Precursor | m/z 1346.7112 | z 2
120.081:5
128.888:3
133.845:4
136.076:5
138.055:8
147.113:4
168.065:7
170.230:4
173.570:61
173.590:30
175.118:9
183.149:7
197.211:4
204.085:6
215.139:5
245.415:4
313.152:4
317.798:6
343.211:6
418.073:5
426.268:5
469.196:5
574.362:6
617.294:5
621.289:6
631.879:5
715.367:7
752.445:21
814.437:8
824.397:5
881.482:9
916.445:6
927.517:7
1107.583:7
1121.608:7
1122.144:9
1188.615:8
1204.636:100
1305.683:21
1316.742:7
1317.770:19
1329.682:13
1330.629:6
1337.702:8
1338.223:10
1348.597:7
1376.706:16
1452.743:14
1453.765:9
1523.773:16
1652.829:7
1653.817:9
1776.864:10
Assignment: LLVGSTDQLLEAFTPPEEPALQPAR 99%
PTMs: none | Monoisotopic mass: 2691.4119 Da | Mass error: -1.5 ppm | Matched intensity: 43% | Bond coverage: 12 of 24 | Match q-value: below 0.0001 | Protein: Ribosome biogenesis protein BOP1 (Bop1, P97452) | Position in protein: 476-500 | Precursor neutral mass: 2691.408 Da
Interpreted peaks:
y11	1204.636
y7	752.445
y12	1305.683
y14	1523.773
y13	1452.743
prec-17^2	1338.223
y1	175.118
y8	881.482
b8	814.437
prec-18^2	1337.702
y10	1107.583
b9	927.517
y15	1652.829
y3	343.211
int. PPEEPA	621.289
F immonium	120.081

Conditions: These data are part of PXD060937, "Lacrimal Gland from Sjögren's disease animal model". Species sampled: Mus musculus. The study compares the lacrimal gland proteome of a mouse model of Sjögren's disease and aqueous-deficient dry eye with wild-type control mice. Lacrimal glands from 38-week-old male NOD-derived NOR/LtJ mice and age- and sex-matched BALB/c controls were analysed by label-free quantitative proteomics. The sample: material: lacrimal gland; strain: NOR/LtJ (NOD-derived); health: Sjögren's disease model (dry eye); time: 38 weeks of age; extract: urea lysate, S-Trap tryptic digest. The peptides result from digestion with trypsin. Note that the data were acquired on Orbitrap Fusion ETD with HCD fragmentation.